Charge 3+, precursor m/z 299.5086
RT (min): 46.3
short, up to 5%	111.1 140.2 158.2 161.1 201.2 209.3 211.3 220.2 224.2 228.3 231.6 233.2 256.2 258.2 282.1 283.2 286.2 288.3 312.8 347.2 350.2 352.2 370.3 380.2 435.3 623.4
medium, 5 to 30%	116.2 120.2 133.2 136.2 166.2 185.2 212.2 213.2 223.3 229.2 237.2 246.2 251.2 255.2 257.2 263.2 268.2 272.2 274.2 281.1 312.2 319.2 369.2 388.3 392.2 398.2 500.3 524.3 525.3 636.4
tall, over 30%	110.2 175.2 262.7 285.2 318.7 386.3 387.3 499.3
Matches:
1. IFHINPR (0.90)
2. C(cam)LVHIVR (0.10)
Different peptides fit this precursor.
Elemental formula: C42H65N13O9
Mass error: +1.3 ppm
Bond coverage: 6 of 6
Measured neutral mass: 895.504 Da
Residues the ladder does not order: none
Ions assigned under the best match: immonium H at 110.2, immonium F at 120.2, y1-NH3 at 158.2, y1 at 175.2, a2 at 233.2, y2-NH3 at 255.2, y2 at 272.2, y5++ at 318.7, y3-NH3 at 369.2, b3-H2O at 380.2, y3 at 386.3, y6++ at 392.2, b3 at 398.2, y4 at 499.3, y4 M+1 at 500.3, y5 at 636.4

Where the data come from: The biological material was derived from Homo sapiens. For digestion, trypsin was used. Spectra were recorded on Orbitrap Fusion Lumos using HCD fragmentation. Fragment m/z values are accurate only to about 0.5.